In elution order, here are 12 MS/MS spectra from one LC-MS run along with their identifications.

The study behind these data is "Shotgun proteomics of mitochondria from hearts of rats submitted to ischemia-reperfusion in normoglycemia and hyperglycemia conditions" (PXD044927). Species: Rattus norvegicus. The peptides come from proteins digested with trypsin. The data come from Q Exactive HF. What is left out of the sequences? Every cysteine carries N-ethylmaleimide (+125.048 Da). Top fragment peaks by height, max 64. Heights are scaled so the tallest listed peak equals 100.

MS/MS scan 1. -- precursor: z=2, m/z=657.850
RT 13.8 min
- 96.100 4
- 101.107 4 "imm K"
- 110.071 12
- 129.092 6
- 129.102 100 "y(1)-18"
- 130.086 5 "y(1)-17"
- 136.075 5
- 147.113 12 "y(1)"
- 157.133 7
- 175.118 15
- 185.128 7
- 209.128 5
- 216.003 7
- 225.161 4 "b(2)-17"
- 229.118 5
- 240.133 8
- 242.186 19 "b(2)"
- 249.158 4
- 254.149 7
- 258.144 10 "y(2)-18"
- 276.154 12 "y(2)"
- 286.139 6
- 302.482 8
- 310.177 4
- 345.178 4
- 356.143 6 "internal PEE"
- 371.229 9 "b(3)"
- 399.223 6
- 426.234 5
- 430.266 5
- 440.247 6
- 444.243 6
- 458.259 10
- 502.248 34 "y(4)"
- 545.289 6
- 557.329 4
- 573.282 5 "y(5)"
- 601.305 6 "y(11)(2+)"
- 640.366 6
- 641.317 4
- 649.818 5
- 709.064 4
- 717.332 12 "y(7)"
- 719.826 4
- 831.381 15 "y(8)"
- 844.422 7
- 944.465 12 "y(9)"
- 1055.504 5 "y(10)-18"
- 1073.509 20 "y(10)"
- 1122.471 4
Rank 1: LKELNGSAPEEK (0.99)
Bond coverage: 9 of 11 | Protein: Phospholipase A-2-activating protein (Plaa, P54319) | Protein's organism: Rattus norvegicus

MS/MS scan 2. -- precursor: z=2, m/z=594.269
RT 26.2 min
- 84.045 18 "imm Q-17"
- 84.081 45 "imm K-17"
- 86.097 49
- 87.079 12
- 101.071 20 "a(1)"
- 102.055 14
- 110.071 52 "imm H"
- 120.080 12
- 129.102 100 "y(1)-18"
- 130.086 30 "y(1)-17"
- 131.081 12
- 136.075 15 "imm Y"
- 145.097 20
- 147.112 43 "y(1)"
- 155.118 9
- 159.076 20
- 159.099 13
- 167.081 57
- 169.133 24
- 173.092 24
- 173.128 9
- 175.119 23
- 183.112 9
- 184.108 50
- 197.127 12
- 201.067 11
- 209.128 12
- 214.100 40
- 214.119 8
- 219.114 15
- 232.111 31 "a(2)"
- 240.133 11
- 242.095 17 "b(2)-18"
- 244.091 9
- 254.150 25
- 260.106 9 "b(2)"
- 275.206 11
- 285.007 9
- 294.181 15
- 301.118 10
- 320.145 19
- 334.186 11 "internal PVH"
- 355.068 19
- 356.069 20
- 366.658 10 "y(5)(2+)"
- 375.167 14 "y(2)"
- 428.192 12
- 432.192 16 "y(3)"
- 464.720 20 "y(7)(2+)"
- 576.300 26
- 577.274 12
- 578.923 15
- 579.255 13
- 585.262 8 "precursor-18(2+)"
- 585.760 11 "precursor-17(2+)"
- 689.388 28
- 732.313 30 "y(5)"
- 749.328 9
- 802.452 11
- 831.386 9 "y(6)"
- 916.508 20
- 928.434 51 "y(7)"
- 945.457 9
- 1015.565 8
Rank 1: QMPVHYGCK (0.99)
Bond coverage: 6 of 8 | Protein: 2-oxoisovalerate dehydrogenase subunit alpha, mitochondrial (Bckdha, P11960) | Protein's organism: Rattus norvegicus

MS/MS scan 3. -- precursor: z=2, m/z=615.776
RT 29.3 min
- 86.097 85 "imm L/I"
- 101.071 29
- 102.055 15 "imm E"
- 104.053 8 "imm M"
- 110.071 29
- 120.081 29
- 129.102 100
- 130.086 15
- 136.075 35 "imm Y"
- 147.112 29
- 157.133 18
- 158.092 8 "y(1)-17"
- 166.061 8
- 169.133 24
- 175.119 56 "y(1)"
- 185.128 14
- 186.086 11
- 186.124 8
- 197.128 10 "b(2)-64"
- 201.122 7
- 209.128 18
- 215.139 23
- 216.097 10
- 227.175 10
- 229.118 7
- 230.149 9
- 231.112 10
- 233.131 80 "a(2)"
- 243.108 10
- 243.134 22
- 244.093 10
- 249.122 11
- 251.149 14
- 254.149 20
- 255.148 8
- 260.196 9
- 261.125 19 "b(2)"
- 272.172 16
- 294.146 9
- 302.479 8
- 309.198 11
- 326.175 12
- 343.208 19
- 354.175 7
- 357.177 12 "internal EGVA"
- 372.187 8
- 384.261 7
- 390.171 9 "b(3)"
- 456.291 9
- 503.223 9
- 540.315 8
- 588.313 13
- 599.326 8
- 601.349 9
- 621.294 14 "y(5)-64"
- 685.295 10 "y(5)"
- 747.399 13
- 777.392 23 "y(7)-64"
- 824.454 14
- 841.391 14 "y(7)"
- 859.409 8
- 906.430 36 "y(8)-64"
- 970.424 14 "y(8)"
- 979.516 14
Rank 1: M(+15.99)IEGVAYEM(+15.99)R (0.90)
Bond coverage: 4 of 9 | Protein: Myosin-binding protein C, cardiac-type (Mybpc3, P56741) | Protein's organism: Rattus norvegicus

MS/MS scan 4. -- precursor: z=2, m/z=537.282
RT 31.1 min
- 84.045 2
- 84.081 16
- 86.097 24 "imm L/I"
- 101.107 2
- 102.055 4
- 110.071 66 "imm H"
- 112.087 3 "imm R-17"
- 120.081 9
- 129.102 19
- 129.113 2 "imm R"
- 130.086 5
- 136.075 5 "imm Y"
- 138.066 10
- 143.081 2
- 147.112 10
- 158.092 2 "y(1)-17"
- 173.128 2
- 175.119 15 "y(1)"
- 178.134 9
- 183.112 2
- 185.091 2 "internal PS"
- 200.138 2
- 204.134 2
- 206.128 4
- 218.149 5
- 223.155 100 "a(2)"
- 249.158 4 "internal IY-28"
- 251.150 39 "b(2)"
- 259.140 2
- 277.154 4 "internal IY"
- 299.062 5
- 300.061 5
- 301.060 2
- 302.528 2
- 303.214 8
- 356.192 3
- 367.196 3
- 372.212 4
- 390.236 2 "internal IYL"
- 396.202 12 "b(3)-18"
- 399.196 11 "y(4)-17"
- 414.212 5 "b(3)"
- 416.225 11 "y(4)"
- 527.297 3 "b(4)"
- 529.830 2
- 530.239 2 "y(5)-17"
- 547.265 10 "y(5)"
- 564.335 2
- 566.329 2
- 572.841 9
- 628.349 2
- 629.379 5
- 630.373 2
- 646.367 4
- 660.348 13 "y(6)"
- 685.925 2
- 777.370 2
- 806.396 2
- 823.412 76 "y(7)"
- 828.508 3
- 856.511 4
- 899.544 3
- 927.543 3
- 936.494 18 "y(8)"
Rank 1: HIYLMPSGR (0.99)
Bond coverage: 6 of 8 | Protein: Aspartate aminotransferase, cytoplasmic (Got1, P13221) | Protein's organism: Rattus norvegicus

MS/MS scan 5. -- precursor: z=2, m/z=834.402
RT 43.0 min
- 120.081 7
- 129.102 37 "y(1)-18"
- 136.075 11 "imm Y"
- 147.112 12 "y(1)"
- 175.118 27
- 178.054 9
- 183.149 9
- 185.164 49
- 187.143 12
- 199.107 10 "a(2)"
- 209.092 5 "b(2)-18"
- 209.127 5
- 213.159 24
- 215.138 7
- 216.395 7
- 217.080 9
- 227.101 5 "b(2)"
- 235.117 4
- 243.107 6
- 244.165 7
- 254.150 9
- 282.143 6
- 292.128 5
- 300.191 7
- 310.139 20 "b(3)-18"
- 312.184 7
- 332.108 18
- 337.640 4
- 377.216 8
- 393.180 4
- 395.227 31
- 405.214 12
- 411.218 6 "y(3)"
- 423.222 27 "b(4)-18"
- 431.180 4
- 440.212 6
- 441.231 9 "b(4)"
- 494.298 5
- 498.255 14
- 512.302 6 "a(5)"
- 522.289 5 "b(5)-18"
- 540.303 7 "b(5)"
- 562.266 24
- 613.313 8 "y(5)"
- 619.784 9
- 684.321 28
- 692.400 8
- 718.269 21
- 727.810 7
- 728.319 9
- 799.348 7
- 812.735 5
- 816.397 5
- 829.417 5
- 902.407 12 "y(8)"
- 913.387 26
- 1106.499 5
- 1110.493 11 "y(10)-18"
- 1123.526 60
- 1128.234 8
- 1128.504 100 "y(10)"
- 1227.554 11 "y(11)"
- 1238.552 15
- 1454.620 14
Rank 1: EPTLVPESSDTTTYK (0.95)
Bond coverage: 7 of 14
Probable co-eluting peptide: LVSEDPINDGEWHR, charge 2, m/z 833.89; its peaks: 175.118 (y(1)), 213.159 (b(2)), 300.191 (b(3)), 498.255 (y(3)), 684.321 (y(5)), 799.348 (y(6)), 913.387 (y(7)), 1123.526 (y(9)), 1238.552 (y(10)), 1454.620 (y(12))

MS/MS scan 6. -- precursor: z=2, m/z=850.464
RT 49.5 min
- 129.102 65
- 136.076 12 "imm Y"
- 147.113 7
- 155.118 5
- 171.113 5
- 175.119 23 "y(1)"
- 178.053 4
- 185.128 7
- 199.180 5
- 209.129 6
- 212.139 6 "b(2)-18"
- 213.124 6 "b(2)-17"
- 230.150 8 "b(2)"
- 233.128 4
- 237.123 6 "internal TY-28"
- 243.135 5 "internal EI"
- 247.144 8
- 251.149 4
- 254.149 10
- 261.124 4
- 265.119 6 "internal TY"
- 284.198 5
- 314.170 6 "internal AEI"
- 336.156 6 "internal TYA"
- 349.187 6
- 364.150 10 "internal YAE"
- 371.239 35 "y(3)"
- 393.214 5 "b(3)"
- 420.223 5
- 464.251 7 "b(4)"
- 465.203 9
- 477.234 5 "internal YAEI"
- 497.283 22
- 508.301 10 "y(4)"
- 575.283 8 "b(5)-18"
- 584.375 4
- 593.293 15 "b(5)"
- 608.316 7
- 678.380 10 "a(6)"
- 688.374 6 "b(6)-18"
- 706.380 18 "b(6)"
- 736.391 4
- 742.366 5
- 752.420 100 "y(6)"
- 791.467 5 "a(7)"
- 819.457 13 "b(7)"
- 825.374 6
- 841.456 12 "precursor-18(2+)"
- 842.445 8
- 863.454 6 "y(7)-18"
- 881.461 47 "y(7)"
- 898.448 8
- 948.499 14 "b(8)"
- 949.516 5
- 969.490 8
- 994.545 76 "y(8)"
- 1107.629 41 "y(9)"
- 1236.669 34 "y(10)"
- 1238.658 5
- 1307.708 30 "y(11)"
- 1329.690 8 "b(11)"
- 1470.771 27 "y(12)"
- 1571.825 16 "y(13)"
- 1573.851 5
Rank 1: KTYAEILEPFHPVR (0.99)
Bond coverage: 11 of 13 | Protein: NADH dehydrogenase [ubiquinone] 1 subunit C2 (Ndufc2, A6I691) | Protein's organism: Rattus norvegicus

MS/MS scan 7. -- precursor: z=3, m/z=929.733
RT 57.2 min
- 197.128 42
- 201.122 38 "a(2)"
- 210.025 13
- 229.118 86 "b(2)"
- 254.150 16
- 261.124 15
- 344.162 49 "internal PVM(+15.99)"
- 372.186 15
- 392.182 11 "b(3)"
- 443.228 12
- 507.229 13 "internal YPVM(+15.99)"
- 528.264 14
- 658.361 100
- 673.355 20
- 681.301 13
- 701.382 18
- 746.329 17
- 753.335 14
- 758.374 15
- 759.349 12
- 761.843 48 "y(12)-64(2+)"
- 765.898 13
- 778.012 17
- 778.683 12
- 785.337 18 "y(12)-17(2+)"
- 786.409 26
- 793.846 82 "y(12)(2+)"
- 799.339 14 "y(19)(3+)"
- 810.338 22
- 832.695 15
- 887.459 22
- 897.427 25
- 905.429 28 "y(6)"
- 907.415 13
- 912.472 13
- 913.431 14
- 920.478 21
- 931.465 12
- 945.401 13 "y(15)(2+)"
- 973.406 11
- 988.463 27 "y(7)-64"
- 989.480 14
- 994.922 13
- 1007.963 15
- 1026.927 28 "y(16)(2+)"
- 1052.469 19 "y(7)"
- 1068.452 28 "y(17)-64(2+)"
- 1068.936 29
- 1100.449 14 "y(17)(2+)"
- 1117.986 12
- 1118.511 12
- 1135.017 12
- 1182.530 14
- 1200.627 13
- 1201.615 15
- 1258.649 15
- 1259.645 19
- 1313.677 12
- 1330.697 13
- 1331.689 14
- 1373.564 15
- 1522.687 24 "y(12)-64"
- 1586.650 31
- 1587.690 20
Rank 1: VEYPVM(+15.99)YSTDPENGHM(+15.99)FNCIQR (0.90)
Bond coverage: 8 of 21 | Protein: Microsomal glutathione S-transferase 3 (Mgst3, D4ADS4) | Protein's organism: Rattus norvegicus

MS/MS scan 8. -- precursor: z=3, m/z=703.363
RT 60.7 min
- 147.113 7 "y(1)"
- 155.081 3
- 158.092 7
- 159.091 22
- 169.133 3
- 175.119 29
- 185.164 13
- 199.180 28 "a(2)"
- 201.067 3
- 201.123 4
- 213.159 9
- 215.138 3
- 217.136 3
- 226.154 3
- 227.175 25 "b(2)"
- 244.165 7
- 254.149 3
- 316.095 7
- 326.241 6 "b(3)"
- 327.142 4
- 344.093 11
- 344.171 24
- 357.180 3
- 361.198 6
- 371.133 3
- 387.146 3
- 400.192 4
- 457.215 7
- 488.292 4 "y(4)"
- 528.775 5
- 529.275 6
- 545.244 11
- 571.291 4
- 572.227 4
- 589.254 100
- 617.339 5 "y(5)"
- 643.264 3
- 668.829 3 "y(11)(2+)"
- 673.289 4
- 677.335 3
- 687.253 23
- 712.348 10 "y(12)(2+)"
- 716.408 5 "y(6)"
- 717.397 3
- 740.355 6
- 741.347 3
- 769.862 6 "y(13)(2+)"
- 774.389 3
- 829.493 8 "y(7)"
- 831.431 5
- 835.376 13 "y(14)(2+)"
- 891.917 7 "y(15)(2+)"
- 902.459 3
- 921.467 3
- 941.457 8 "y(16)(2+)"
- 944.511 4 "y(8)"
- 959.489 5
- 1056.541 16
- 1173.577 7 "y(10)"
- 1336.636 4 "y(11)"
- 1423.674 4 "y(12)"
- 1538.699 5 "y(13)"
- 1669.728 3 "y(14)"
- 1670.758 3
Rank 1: IIVIMDSYDNDLVERGQK (0.99)
Bond coverage: 13 of 17 | Protein: Long-chain-fatty-acid--CoA ligase 1 (Acsl1, P18163) | Protein's organism: Rattus norvegicus

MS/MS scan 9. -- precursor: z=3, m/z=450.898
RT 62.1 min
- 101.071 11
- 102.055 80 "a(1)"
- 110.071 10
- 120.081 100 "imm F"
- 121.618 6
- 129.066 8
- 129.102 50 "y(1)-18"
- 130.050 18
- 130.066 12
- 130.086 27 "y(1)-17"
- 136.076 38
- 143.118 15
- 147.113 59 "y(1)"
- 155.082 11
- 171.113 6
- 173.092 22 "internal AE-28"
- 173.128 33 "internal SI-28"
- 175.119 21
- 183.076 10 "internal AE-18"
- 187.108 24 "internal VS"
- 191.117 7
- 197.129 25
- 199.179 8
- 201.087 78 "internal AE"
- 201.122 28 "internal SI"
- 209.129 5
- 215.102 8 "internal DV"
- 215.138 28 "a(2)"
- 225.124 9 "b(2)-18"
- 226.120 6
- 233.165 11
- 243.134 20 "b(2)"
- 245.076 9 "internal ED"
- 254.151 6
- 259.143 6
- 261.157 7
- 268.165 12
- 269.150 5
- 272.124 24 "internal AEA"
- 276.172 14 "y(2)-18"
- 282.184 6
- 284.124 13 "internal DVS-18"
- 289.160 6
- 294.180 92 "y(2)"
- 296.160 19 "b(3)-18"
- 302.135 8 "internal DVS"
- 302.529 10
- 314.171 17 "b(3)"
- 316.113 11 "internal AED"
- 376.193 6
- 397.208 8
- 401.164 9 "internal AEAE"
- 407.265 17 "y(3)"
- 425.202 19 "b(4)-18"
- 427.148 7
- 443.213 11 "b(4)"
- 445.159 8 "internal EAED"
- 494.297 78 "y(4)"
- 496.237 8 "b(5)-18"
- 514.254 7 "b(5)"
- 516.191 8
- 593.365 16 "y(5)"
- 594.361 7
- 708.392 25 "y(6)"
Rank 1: ELAEAEDVSIFK (0.99)
Bond coverage: 10 of 11

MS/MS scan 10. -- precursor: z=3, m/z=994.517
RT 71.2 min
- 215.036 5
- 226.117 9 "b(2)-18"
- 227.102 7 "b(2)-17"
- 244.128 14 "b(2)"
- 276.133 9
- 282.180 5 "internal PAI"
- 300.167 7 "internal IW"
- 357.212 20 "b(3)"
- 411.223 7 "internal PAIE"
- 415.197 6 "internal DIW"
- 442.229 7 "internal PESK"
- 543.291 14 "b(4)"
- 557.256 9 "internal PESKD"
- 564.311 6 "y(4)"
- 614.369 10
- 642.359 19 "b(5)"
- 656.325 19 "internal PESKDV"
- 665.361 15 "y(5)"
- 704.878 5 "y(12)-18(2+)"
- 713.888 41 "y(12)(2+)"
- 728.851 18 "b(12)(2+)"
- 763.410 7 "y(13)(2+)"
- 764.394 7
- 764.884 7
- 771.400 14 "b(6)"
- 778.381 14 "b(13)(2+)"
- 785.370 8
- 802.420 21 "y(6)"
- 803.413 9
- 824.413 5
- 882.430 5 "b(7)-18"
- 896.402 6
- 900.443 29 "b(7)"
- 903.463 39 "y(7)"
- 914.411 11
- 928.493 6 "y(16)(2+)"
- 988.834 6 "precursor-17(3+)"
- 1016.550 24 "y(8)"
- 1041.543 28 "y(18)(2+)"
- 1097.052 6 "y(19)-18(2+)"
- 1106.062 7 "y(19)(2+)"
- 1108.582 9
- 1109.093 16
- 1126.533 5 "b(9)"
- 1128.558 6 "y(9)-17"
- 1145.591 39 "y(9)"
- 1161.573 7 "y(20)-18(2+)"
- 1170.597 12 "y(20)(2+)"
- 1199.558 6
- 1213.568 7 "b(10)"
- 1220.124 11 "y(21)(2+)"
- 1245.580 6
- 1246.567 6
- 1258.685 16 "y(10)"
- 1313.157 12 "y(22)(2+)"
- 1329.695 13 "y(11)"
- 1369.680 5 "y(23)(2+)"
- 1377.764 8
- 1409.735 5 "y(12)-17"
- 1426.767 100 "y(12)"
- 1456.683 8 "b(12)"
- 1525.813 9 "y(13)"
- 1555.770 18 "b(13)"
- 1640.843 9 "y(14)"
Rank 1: KDIWVEEPESKDVPAIEITHTFLER (0.99)
Bond coverage: 19 of 24 | Protein: Amine oxidase [flavin-containing] A (Maoa, P21396) | Protein's organism: Rattus norvegicus

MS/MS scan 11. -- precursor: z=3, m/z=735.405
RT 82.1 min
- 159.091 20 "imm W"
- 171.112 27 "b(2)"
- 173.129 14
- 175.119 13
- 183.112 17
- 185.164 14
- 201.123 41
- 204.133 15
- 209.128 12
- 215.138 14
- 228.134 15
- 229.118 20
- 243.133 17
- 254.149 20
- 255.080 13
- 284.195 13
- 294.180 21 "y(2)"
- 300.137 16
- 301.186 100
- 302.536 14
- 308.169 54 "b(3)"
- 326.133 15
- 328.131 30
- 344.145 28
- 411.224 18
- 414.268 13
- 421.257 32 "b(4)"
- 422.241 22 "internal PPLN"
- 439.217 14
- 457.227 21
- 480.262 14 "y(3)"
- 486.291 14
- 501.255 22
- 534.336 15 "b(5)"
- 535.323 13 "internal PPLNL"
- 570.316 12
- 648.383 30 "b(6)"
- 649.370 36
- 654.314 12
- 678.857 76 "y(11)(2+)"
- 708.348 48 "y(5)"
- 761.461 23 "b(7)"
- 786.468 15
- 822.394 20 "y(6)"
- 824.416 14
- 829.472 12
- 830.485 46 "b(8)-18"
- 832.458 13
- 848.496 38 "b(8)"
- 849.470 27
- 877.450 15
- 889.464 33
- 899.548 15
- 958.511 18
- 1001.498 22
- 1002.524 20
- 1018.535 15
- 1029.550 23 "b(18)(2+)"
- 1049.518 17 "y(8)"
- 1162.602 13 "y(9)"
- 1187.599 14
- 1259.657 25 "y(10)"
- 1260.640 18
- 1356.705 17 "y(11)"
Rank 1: VAHILNLSPPLNLNPMWFK (0.99)
Bond coverage: 15 of 18
Probable co-eluting peptide: EVDILISTALIPGK, charge 2, m/z 734.93; its peaks: 204.133 (y(2)), 229.118 (b(2)), 301.186 (y(3)), 344.145 (b(3)), 414.268 (y(4)), 457.227 (b(4)), 786.468 (y(8)), 899.548 (y(9))

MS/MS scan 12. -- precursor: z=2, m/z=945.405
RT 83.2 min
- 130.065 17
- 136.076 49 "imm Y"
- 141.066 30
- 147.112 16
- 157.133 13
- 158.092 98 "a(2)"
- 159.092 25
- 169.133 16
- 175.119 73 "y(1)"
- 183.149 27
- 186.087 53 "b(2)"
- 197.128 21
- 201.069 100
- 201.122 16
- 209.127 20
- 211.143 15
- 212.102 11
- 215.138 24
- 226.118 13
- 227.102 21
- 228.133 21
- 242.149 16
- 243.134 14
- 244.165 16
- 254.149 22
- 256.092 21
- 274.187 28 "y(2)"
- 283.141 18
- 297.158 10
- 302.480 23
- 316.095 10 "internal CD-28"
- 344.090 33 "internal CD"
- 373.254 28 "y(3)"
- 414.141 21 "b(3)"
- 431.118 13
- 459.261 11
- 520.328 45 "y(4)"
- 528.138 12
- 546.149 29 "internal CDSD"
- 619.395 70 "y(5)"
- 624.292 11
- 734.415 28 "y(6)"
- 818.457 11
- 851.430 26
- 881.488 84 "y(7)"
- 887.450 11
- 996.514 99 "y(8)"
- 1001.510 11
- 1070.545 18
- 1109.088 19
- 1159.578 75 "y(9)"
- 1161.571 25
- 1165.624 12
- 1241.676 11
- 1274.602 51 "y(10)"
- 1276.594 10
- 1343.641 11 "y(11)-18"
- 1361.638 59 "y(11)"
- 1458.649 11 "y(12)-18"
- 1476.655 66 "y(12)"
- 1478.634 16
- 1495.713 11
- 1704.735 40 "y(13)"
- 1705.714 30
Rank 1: NACDSDYDFDVFVVR (0.99)
Bond coverage: 13 of 14 | Protein: NADH dehydrogenase [ubiquinone] flavoprotein 1, mitochondrial (Ndufv1, A0A8I6ALF5) | Protein's organism: Rattus norvegicus